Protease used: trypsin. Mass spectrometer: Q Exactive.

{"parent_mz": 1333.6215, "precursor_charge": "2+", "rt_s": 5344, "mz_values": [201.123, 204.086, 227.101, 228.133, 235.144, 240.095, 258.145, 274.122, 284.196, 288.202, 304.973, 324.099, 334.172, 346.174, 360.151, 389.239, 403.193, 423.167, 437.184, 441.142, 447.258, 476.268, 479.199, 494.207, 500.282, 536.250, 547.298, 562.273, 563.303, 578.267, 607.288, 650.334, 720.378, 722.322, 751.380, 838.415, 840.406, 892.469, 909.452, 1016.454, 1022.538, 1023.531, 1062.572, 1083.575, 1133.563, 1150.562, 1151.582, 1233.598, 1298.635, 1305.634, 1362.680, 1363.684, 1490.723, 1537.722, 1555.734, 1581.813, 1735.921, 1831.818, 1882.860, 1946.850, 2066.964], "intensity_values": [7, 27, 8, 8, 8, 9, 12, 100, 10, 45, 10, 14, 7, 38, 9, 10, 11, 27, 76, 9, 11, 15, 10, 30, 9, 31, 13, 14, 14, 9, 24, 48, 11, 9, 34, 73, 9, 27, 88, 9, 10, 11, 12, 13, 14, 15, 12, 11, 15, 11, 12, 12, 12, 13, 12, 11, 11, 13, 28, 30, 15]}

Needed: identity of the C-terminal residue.
Lysine (K).

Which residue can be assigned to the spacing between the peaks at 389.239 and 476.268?
Between the peaks lies a gap of 87.029, matching serine (S), for which the residue mass is 87.032.

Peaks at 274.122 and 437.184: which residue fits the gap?
The separation is 163.062, consistent with tyrosine (Y) at residue mass 163.063.

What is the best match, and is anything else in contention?
LC[Carbamidomethyl]YVALDFEQEM[Oxidation]Q[Deamidated]IASTSSSLEK (0.95)

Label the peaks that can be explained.
274.122 b2
909.452 y9
437.184 b3
838.415 y8
650.334 y6
751.380 y7
536.250 b4
494.207 int. C[Carbamidomethyl]YVA
1946.850 y17
1882.860 y17-CH4SO
423.167 int. C[Carbamidomethyl]YV
607.288 b5
476.268 y4
2066.964 y19-CH4SO
1298.635 y12
1133.563 y11-H2O
324.099 int. C[Carbamidomethyl]Y
563.303 y5
1831.818 y16
1537.722 y14-H2O
1151.582 y11
258.145 y2-H2O
1555.734 y14
447.258 int. YVAL
720.378 b6
1022.538 y10
389.239 y3
284.196 int. VAL
201.123 int. SL

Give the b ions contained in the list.
b2, b3, b4, b5 and b6.

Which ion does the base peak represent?
m/z 274.122, ion b2, the first 2 residues (LC), charge 1+.